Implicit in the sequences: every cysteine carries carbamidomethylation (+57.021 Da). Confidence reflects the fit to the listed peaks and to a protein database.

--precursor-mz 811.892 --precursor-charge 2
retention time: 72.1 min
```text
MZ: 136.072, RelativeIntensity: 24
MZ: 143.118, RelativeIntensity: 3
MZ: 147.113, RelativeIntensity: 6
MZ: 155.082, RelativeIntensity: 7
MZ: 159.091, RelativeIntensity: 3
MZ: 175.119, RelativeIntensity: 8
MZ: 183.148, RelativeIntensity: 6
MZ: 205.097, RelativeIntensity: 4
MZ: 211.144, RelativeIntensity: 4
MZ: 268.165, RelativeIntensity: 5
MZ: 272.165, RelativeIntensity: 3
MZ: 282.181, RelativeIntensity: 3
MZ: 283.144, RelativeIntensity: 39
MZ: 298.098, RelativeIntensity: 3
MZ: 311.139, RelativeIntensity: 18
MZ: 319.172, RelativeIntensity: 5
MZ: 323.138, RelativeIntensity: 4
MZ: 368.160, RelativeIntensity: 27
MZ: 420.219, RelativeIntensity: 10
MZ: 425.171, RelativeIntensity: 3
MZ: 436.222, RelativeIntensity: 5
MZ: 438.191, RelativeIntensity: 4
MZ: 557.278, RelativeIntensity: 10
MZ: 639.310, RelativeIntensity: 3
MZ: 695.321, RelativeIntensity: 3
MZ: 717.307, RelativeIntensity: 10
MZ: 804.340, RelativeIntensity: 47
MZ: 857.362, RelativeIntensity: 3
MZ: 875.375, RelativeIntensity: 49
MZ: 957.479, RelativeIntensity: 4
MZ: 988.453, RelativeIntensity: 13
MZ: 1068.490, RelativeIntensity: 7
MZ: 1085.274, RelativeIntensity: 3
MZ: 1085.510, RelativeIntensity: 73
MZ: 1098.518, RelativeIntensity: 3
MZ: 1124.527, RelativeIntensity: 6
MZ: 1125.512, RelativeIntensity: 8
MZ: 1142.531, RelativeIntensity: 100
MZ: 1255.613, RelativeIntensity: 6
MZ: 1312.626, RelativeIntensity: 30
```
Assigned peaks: y11+ = 1142.531 | y10+ = 1085.510 | y8+ = 875.375 | y7+ = 804.340 | a2+ = 283.144 | y13+ = 1312.626 | b3+ = 368.160 | b2+ = 311.139 | y9+ = 988.453 | y6+ = 717.307 | y5+ = 557.278 | y4+ = 420.219 | y11-NH3+ = 1125.512 | y1+ = 175.119 | y10-NH3+ = 1068.490 | GP internal = 155.082 | y11-H2O+ = 1124.527 | PL-CO internal = 183.148 | y12+ = 1255.613 | y3+ = 319.172 | LGP internal = 268.165 | PL internal = 211.144 | FG internal = 205.097 | y8++ = 438.191 | PLA internal = 282.181 | y8-H2O+ = 857.362 | CH internal = 298.098
Candidate peptides:
1. YFGLGPLASCHTSGR (0.99)
Calculated mass: 1621.7671 Da | Matched intensity: 88% | Bond coverage: 12 of 14 | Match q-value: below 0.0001 | Order taken from the database: Y1-F2, S13-G14

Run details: Spermatostyles microdissected from seminal vesicles, sperm removed, solubilised in Laemmli buffer, separated by SDS-PAGE into 4 slices, in-gel trypsin digestion; nanoLC C18 90 min gradient on Orbitrap Fusion Lumos, data-dependent top-20 CID MS/MS. The peptides come from proteins digested with trypsin. MS instrument: Orbitrap Fusion Lumos.